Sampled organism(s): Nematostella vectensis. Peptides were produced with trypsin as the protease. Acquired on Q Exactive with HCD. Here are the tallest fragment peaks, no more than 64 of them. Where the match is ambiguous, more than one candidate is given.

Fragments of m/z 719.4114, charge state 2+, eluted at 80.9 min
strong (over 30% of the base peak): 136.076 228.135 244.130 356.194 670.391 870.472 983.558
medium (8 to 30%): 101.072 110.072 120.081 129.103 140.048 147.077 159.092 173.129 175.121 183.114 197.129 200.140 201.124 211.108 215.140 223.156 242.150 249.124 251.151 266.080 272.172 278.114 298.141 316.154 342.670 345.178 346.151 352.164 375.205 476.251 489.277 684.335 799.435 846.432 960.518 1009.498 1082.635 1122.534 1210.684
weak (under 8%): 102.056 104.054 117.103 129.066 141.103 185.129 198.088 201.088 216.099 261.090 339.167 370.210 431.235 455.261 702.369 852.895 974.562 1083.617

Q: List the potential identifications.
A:
1. VQQVLAEPGVLER	99%

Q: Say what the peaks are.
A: 175.121 [y1+], 670.391 [y6+], 799.435 [y7+], 870.472 [y8+], 983.558 [y9+], 1082.635 [y10+], 1210.684 [y11+], 228.135 [b2+], 356.194 [b3+], 455.261 [b4+], 211.108 [b2-NH3+], 339.167 [b3-NH3+], 200.140 [a2+], 298.141 [internal AEP], 101.072 [imm. Q], 102.056 [imm. E]

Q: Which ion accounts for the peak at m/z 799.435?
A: What appears at m/z 799.435 is y7+, namely the last 7 residues (EPGVLER), charge 1+.